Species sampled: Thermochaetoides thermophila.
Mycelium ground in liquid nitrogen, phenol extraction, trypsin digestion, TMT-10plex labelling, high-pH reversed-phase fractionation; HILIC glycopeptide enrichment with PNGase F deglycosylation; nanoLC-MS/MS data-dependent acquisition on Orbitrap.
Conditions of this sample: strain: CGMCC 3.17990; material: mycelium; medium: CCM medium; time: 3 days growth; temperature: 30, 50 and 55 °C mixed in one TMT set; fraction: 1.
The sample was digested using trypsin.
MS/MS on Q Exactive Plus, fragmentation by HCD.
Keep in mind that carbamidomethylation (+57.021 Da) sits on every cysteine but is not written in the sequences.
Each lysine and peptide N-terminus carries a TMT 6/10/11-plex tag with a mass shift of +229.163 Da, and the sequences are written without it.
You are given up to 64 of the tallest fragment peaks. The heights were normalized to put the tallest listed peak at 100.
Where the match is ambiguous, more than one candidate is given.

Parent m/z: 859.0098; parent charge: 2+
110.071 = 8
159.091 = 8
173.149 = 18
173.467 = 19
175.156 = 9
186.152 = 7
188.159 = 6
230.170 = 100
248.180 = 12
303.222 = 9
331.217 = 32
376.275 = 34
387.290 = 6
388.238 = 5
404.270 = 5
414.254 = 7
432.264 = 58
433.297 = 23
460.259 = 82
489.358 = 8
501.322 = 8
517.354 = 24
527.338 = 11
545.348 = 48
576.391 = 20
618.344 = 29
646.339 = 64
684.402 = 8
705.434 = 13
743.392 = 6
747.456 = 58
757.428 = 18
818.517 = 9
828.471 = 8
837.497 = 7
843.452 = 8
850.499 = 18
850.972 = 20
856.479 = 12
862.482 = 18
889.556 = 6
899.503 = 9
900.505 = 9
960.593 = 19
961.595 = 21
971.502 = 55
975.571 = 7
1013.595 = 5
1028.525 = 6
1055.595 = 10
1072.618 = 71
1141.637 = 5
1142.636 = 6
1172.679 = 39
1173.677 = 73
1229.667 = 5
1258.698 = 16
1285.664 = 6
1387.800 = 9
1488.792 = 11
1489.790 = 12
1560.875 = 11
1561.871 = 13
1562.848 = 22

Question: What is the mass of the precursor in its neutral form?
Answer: The value is 1716.005 Da, the product of (m/z − 1.00728) and 2.

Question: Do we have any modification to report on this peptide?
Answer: The answer is no.

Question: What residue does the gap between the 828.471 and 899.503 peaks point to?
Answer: With a residue mass of 71.037, alanine (A) matches the gap of 71.032.

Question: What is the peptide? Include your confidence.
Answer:
  TTIPDAAIESIK | 0.99

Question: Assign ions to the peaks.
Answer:
230.170	whole tag
432.264	b2
545.348	b3
1172.679	y9
376.275	y1
331.217	b1
517.354	a3
961.595	y7 13C
576.391	y3
960.593	y7
757.428	b5
850.499	p-NH3^2
705.434	y4
527.338	b3-H2O
303.222	a1
900.505	b7 13C
818.517	y5
899.503	b7
489.358	y2
828.471	b6
414.254	b2-H2O
1142.636	b9 13C
889.556	y6
1141.637	b9
404.270	a2

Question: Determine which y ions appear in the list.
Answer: y1, y2, y3, y4, y5, y6, y7 and y9.

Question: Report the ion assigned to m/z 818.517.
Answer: At m/z 818.517: y5, corresponding to the last 5 residues (IESIK), charge 1+.

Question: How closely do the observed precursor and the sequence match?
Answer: With a calculated m/z of 859.0110, the error comes to -1.4 ppm.

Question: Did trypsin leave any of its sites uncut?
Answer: No missed cleavages.